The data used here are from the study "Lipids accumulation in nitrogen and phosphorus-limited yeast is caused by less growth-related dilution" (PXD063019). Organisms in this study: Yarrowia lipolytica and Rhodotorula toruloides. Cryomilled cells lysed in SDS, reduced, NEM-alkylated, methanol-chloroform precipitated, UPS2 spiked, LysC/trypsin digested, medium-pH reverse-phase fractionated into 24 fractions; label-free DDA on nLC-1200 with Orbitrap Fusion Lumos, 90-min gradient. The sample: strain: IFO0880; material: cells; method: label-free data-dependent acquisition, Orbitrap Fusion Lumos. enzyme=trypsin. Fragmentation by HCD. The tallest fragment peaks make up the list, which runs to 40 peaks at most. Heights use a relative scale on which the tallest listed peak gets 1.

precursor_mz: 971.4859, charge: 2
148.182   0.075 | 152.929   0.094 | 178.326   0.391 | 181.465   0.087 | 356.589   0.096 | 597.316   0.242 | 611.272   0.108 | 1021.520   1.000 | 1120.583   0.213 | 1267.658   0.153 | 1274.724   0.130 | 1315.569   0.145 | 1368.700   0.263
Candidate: SMGANLTFVPQGAAPPPMR
Estimated confidence: 90%
Modified residues: none
Elemental formula: C85H136N24O24S2
Error: -1.5 ppm
Explained intensity: 62%
Bonds covered: 5 of 18
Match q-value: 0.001
Measured neutral mass: 1940.957 Da
Termini: one end was not made by the enzyme
Ions assigned: y5 = 597.316; y10 = 1021.520; y11 = 1120.583; y12 = 1267.658; y13 = 1368.700